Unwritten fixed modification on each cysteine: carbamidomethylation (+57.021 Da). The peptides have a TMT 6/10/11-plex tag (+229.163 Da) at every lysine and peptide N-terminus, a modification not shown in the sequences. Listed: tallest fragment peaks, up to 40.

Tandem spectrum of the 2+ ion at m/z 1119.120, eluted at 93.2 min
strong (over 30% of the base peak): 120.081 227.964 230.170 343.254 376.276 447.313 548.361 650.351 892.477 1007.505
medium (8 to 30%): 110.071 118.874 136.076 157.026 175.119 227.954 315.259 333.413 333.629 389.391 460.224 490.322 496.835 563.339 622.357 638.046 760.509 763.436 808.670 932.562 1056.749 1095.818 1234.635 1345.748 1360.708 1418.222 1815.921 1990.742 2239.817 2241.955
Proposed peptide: LFCLEDINAGDLVTAK
Confidence: confident
Mods: only the fixed ones; Elemental formula: C94[13C]8H167N21[15N]2O30S; Bonds covered: 12 of 15; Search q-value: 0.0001; Protein match: rRNA biogenesis protein RRP5 (Rrp5, Q9VC94); Position in protein: 438-453
Peak annotations: 120.08 (immonium F) | 230.17 (cleaved tag) | 315.26 (a1) | 343.25 (b1) | 376.28 (y1) | 447.31 (y2) | 490.32 (b2) | 548.36 (y3) | 622.36 (a3) | 650.35 (b3) | 760.51 (y5) | 763.44 (b4) | 892.48 (b5) | 932.56 (y7) | 1007.51 (b6) | 1234.64 (b8) | 1345.75 (y11)

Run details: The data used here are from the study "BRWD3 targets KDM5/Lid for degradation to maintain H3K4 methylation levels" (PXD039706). Sample organism: Drosophila melanogaster. Experimental condition: material: embryos; time: 18-24 h after egg laying; extract: anti-HA immunoprecipitation; mixed conditions: BRWD3-HA IP and Oregon-R control IP, 3 replicates each. The digesting enzyme was trypsin. Run on Orbitrap Fusion, fragmented with HCD.